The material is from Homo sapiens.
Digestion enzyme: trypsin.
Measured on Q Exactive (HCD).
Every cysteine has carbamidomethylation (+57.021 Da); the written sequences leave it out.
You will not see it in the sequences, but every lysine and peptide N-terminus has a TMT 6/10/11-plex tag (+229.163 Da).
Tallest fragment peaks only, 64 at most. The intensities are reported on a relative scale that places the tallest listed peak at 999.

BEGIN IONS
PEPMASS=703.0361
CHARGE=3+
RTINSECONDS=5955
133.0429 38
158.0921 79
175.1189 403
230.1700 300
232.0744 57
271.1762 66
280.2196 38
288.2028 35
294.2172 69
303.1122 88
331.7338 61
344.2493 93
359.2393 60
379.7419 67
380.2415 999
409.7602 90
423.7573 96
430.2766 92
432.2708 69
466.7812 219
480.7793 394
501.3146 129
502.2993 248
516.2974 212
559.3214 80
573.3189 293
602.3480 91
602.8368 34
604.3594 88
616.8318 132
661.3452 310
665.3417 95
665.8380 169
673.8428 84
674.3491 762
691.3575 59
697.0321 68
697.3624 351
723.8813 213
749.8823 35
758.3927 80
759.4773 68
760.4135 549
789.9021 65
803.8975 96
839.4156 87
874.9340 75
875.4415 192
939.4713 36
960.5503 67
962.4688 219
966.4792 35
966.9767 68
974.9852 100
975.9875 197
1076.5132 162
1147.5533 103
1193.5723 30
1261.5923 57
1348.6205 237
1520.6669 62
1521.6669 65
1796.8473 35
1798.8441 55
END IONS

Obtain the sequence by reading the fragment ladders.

Precursor m/z 703.0361, charge 3+, neutral mass 2106.086 Da.

The y series goes from the C-terminus, and its starting value is water plus a proton (19.018):
y1 175.1189: +156.1011 = R
y2 288.2028: +113.0839 = L/I
y3 359.2393: +71.0365 = A
y4 430.2766: +71.0373 = A
y5 501.3146: +71.0380 = A
y6 661.3452: +160.0306 = C(+57.02)
y7 760.4135: +99.0683 = V
y8 875.4415: +115.0280 = D
y9 962.4688: +87.0273 = S
y10 1076.5132: +114.0444 = N
y11 1147.5533: +71.0401 = A
y12 1261.5923: +114.0390 = N
y13 1348.6205: +87.0282 = S
y15 1520.6669: +172.0464 = a gap that fits D + G (order open)
Between the last y ion and the whole peptide (MH+): 586.43 = K(+229.16) with the terminal +229.16

b ladder, read from the N-terminal end, beginning with a proton (1.007):
b ion 759.4773: +758.4700 = a stretch of undetermined residues
b ion 960.5503: +201.0730 = a gap that fits N + S (order open)

So far the sequence reads K[172.0464]SNANSDVCAAALR, with masses in place of the unread parts. Read L as L or I.

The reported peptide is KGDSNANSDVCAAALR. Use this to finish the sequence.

172.0464 = GD (calculated 172.048)
Total: 2106.089 Da calculated, 2106.086 Da from the precursor.

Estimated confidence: near certain
Peak annotations: imm. C(cam) (133.0429); y1-NH3 (158.0921); y1 (175.1189); cleaved tag (230.1700); internal CA (232.0744); y2-NH3 (271.1762); y2 (288.2028); b1++ (294.2172); internal CAA (303.1122); y3 (359.2393); b3++ (380.2415); b4++ (423.7573); y4 (430.2766); b5++ (480.7793); y5 (501.3146); b6++ (516.2974); b7++ (573.3189); b8++ (616.8318); y6 (661.3452); b9-H2O++ (665.3417); b9-NH3++ (665.8380); b9++ (674.3491); p-H2O+++ (697.0321); p-NH3+++ (697.3624); b10++ (723.8813); b3 (759.4773); y7 (760.4135); b11++ (803.8975); b12++ (839.4156); b13++ (874.9340); y8 (875.4415); b5 (960.5503); y9 (962.4688); y10 (1076.5132); y11 (1147.5533); y12 (1261.5923); y13 (1348.6205); y15 (1520.6669); y15 M+1 (1521.6669)